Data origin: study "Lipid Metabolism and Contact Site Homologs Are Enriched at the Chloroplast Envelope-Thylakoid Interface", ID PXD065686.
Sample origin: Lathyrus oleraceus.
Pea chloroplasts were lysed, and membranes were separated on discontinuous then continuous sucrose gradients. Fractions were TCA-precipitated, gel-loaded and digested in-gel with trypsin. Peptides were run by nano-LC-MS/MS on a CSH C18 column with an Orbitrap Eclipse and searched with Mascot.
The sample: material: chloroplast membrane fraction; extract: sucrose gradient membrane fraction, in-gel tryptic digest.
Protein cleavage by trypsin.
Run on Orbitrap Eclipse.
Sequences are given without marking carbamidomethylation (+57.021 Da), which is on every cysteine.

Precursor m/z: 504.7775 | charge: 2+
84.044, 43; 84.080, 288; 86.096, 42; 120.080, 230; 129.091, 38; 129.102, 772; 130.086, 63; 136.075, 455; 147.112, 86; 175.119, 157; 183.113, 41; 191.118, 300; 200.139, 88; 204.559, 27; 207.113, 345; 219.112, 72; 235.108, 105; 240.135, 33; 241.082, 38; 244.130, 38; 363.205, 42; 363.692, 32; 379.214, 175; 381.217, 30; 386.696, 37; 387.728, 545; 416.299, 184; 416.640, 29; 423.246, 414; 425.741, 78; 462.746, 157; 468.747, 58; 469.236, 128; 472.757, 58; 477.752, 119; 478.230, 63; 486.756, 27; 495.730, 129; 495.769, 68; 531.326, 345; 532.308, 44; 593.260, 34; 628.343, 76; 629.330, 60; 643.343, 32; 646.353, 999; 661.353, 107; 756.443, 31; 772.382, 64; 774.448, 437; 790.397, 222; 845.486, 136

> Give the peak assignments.
175.119  y1 +R
416.299  y3 +KL
531.326  y4 +D
646.353  y5 +N(deam)
774.448  y6 +K
387.728  y6 2+
845.486  y7 +A
423.246  y7 2+
235.108  b2 +YA
363.205  b3 +K
478.230  b4 +N(deam)
593.260  b5 +D
628.343  y5-H2O
629.330  y5-NH3
756.443  y6-H2O
379.214  y6-NH3 2+
207.113  a2
495.769  p-H2O 2+
200.139  internal AK
244.130  internal KN(deam)
84.080  immonium K-NH3
86.096  immonium L/I
136.075  immonium Y

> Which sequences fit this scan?
YAKN(deam)DKLR
Confidence in the match: 0.99

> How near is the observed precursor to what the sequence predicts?
That is an error of +0.4 ppm, since the calculated m/z is 504.7773.

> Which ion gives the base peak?
Peak at m/z 646.353, assigned y5: the last 5 residues (NDKLR), charge 1+.